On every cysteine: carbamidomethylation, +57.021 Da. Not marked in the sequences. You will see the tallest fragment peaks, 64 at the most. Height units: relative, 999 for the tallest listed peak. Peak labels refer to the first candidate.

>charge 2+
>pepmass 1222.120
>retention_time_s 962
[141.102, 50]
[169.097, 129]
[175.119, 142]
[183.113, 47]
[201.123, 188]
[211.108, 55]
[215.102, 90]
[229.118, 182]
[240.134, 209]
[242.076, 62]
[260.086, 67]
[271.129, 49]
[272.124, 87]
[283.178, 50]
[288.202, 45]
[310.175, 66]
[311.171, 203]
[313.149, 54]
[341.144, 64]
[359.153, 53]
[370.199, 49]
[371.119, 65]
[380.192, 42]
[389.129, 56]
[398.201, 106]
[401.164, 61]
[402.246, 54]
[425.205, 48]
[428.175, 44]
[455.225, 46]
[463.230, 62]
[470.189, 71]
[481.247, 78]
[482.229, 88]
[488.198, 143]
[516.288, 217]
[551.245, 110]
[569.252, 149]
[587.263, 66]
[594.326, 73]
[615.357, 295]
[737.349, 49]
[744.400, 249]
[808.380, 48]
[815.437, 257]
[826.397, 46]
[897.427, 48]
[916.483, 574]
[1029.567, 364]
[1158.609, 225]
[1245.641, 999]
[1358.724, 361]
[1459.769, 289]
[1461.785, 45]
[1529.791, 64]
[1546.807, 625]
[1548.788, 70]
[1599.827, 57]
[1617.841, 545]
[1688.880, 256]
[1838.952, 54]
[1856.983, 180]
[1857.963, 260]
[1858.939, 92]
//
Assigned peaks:
* 175.12 = y(1) +R
* 288.20 = y(2) +L
* 402.25 = y(3) +N
* 516.29 = y(4) +N
* 615.36 = y(5) +V
* 744.40 = y(6) +E
* 815.44 = y(7) +A
* 916.48 = y(8) +T
* 1029.57 = y(9) +I
* 1158.61 = y(10) +E
* 1245.64 = y(11) +S
* 1358.72 = y(12) +I
* 1459.77 = y(13) +T
* 1546.81 = y(14) +S
* 1617.84 = y(15) +A
* 1688.88 = y(16) +A
* 1856.98 = y(18) +PA
* 229.12 = b(2) +EV
* 587.26 = b(6)
* 826.40 = b(9) +PAA
* 897.43 = b(10) +A
* 1529.79 = y(14)-NH3
* 1599.83 = y(15)-H2O
* 1838.95 = y(18)-H2O
* 211.11 = b(2)-H2O
* 310.18 = b(3)-H2O
* 425.21 = b(4)-H2O
* 569.25 = b(6)-H2O
* 737.35 = b(8)-H2O
* 808.38 = b(9)-H2O
* 201.12 = a(2)
* 141.10 = internal PA-CO
* 169.10 = internal PA
* 215.10 = internal VD
* 240.13 = internal PAA
* 242.08 = internal DGS-H2O
* 260.09 = internal DGS
* 272.12 = internal VDG
* 311.17 = internal PAAA
* 313.15 = internal GSPA
* 359.15 = internal VDGS
* 398.20 = internal PAAAS
Match: EVVDGSPAAASTISEITAEVNNLR, probability 99%
Mods: none
Elemental formula: C102H171N29O40
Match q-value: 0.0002
Residues the ladder does not order: E1-V2, V3-S6, P7-A8

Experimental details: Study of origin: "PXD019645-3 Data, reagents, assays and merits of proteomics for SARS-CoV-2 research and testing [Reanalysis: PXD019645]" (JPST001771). Experimental condition: material: cells. Cleavage enzyme: trypsin. Acquisition instrument: Orbitrap Fusion Lumos.